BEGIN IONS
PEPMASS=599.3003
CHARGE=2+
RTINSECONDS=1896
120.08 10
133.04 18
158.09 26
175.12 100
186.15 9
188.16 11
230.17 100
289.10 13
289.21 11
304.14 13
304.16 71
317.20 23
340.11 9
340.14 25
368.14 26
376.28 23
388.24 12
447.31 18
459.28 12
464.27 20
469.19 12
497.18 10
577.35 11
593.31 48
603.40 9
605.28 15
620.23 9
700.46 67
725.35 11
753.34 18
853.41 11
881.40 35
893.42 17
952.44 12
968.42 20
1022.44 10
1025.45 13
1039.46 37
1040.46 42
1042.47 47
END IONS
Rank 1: (+229.16)-SFEC(+57.02)QAAR (0.99)
Mods: a TMT 6/10/11-plex tag on the N-terminus and carbamidomethylation on C4 | Elemental formula: C47[13C]4H81N14[15N]O16S | Calculated mass: 1196.5811 Da | Error: +4.1 ppm | Share of listed intensity explained: 46% | Bonds covered: 7 of 7 | From protein: Collagen alpha-1(VI) chain (Col6a1, Q04857) | Peptide ends: one end was not made by the enzyme | Residues the ladder does not order: none
Peak identities:
cleaved tag 230.17
y1 175.12
b3 593.31
b5 881.40
y1-NH3 158.09
b1 317.20
b2 464.27
b4 753.34
imm. C(cam) 133.04
y5 605.28
b6 952.44
a1 289.21
a5 853.41
a4 725.35
imm. F 120.08

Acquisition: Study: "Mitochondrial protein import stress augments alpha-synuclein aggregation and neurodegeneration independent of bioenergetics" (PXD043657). Species: Mus musculus. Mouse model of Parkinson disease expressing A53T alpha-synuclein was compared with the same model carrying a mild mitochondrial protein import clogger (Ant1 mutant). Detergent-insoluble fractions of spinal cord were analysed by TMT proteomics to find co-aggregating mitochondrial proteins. Sample conditions: material: spinal cord, Triton X-100 insoluble fraction; extract: 0.5% Triton X-100 insoluble fraction. Enzyme used for proteolysis: trypsin. Spectrometer: Orbitrap Fusion Lumos.